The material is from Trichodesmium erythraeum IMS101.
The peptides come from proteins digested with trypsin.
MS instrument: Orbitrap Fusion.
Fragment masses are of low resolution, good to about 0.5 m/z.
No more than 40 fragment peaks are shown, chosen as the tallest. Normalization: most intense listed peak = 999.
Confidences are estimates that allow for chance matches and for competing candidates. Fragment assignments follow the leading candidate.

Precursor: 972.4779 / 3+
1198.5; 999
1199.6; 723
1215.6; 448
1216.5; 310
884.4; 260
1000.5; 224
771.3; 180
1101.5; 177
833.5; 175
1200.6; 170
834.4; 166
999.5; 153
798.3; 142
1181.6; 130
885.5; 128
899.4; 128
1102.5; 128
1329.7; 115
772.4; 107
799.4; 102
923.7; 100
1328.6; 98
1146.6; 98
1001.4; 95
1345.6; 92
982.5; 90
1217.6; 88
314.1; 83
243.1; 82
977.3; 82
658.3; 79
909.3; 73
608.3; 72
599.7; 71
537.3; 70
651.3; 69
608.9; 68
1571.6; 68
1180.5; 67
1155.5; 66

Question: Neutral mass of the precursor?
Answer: The neutral mass is 2914.412 Da, from (m/z − 1.00728) × 3.

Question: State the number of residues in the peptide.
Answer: 25 amino acid residues.

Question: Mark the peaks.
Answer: 537.3 y4; 599.7 y10++; 608.3 b11++; 651.3 y5; 658.3 b6; 771.3 b7; 772.4 b7 isotope; 798.3 y6; 884.4 b8; 885.5 b8 isotope; 899.4 y7; 982.5 b9-NH3 or y8-H2O; 999.5 b9; 1000.5 y8; 1001.4 y8 isotope; 1101.5 y9; 1102.5 y9 isotope; 1180.5 y10-H2O; 1198.5 y10; 1199.6 y10 isotope; 1215.6 b11; 1216.5 b11 isotope; 1328.6 b12; 1329.7 y22++; 1345.6 y11

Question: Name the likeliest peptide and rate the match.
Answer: {"VTGRDELIDTDIQNFPTTTFNNTFR": 0.99}

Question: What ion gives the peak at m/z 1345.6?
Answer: The peak at m/z 1345.6 comes from y11, that is, the last 11 residues (FPTTTFNNTFR), charge 1+.

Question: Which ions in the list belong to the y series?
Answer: y4, y5, y6, y7, y8, y9, y10, y11 and y22.

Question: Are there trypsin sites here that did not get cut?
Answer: Number missed: 1, directly after R4.

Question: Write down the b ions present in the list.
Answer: b6, b7, b8, b9, b11 and b12.